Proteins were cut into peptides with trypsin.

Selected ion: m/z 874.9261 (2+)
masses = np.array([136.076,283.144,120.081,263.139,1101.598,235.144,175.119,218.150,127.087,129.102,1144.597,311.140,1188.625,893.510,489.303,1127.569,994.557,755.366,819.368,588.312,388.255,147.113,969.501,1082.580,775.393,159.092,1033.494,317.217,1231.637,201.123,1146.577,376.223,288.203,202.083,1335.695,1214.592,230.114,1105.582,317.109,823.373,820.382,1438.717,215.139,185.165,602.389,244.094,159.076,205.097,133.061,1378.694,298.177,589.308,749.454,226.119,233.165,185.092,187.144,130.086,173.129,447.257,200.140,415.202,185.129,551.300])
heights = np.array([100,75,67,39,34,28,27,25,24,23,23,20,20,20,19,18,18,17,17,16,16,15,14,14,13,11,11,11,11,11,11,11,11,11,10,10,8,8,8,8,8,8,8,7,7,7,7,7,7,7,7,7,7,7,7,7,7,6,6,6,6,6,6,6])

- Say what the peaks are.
  120.08 imm. F, 129.10 y1-H2O, 130.09 y1-NH3, 136.08 imm. Y, 147.11 y1, 159.08 internal-TG, 187.14 internal-LT-CO, 200.14 y2-H2O, 201.12 y2-NH3, 202.08 internal-SN, 215.14 internal-LT, 218.15 y2, 230.11 internal-QT, 244.09 internal-DQ, 283.14 a2, 311.14 b2, 317.11 internal-SND, 317.22 y3, 388.26 y4, 447.26 y9 2+, 489.30 y5, 602.39 y6, 749.45 y7, 893.51 y9, 994.56 y10, 1105.58 y11-NH3, 1438.72 y14

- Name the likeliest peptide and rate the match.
  FYSNDQTGSFLTAVAK (secure)

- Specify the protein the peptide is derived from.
  guanylate cyclase (PTSG_09824, F2UP57, Salpingoeca rosetta), residues 42 to 57.

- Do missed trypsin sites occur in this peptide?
  Count: 0.

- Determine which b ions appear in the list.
  b2.